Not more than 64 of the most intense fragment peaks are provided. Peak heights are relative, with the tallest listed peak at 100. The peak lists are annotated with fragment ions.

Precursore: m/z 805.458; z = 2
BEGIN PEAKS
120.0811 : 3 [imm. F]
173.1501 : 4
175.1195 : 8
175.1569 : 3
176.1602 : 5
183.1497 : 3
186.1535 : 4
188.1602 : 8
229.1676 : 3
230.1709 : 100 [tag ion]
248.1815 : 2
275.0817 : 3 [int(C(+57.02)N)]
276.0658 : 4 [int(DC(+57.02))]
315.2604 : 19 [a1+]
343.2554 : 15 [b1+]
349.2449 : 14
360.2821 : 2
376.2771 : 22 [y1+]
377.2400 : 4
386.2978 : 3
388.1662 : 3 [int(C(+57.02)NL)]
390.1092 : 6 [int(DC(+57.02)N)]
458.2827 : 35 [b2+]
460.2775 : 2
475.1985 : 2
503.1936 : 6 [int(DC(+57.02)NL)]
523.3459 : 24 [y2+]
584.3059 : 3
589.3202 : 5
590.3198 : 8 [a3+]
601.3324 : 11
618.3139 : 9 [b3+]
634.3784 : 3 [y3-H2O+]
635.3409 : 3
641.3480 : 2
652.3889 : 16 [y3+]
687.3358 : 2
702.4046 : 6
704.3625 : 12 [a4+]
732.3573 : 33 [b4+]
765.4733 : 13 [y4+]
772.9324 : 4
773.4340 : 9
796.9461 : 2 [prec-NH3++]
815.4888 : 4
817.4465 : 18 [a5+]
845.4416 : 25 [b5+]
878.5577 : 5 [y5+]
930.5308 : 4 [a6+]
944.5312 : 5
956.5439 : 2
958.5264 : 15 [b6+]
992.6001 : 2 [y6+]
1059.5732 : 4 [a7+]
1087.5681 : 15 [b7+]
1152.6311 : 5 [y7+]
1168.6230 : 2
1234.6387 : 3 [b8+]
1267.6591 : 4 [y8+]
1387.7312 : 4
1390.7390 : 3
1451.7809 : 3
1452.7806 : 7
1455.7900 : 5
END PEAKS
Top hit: (+229.16)-IDC(+57.02)NLLEFK(+229.16) - confident
Molecular formula: C67[13C]8H122N14[15N]2O20S
Theoretical neutral mass: 1608.8951 Da
Bonds covered: 8 of 8
Protein: V-type proton ATPase subunit C 1 (Atp6v1c1, Q9Z1G3)
Position in protein: 374-382
Protein's organism: Mus musculus
Residues whose order the peaks leave open: none

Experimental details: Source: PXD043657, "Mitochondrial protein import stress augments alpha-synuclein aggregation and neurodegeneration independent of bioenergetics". Sample: Mus musculus. Experimental condition: material: spinal cord, Triton X-100 insoluble fraction; extract: 0.5% Triton X-100 insoluble fraction. The peptides result from digestion with trypsin. Acquisition instrument: Orbitrap Fusion Lumos.